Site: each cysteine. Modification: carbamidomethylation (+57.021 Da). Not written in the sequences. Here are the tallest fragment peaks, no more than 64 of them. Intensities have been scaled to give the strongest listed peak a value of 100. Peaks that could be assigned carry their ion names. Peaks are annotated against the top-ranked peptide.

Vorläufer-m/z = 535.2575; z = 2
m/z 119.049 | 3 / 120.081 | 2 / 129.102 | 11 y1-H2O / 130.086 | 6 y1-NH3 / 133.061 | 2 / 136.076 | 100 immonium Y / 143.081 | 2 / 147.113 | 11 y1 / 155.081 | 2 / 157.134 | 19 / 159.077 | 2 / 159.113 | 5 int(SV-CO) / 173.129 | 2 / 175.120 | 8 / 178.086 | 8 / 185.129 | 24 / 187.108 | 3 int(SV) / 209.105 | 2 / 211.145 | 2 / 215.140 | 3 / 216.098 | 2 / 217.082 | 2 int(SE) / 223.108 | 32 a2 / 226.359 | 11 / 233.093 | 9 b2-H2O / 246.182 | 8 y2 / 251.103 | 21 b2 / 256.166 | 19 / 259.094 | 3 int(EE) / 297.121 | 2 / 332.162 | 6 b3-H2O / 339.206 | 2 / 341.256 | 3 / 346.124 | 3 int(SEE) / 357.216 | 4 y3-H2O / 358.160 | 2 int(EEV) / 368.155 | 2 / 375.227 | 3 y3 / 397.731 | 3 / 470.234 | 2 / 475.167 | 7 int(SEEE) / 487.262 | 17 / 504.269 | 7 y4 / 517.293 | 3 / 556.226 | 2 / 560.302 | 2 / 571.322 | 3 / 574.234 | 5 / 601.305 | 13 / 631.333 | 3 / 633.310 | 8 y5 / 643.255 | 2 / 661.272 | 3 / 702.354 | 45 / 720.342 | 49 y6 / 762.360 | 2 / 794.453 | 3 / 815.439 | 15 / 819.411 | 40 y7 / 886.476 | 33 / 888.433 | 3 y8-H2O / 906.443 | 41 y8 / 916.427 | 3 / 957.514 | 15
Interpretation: YSVSEEEVK [99%]
Modifications: none; Formula: C46H72N10O19; Monoisotopic mass: 1068.4975 Da; Cleavages seen: 8 of 8; Measured neutral mass: 1068.500 Da

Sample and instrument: Species: Homo sapiens. Sample conditions: strain: MCF7; material: cells; extract: pan-14-3-3 immunoprecipitation. Digested with trypsin. Run on Orbitrap Exploris 480, fragmented with HCD.